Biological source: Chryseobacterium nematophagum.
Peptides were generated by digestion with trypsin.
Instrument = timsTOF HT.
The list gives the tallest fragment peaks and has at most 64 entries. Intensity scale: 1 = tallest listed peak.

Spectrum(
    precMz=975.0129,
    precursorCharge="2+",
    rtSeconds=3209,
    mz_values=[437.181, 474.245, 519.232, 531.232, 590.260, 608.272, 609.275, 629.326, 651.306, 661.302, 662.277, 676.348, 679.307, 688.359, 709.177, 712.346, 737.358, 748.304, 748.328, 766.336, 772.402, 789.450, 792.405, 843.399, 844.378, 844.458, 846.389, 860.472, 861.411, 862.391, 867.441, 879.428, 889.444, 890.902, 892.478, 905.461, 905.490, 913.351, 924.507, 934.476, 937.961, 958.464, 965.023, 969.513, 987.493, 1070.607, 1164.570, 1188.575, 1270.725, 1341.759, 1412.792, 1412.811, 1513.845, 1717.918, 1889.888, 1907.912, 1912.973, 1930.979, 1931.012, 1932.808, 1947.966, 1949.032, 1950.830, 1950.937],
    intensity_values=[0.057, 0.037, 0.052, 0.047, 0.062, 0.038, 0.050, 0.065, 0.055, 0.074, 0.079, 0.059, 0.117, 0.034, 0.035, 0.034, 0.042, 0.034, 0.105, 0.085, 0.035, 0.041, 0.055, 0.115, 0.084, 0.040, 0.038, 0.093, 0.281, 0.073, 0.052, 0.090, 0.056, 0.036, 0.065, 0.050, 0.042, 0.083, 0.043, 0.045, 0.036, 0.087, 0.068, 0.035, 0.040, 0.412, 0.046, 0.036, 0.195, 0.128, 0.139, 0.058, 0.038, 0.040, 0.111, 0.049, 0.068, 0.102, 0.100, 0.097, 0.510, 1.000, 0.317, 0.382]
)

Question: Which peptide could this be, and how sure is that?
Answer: YGNTTAASIPIALSEAIEK (99%)

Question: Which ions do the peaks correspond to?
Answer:
590.260  b6-H2O
608.272  b6
651.306  a7
661.302  b7-H2O
662.277  b7-NH3
676.348  y6
679.307  b7
748.328  b8-H2O
766.336  b8
772.402  y7-NH3
860.472  y8
861.411  b9-H2O
862.391  b9-NH3
879.428  b9
958.464  b10-H2O
1070.607  y10
1270.725  y12
1341.759  y13
1412.792  y14
1513.845  y15
1949.032  precursor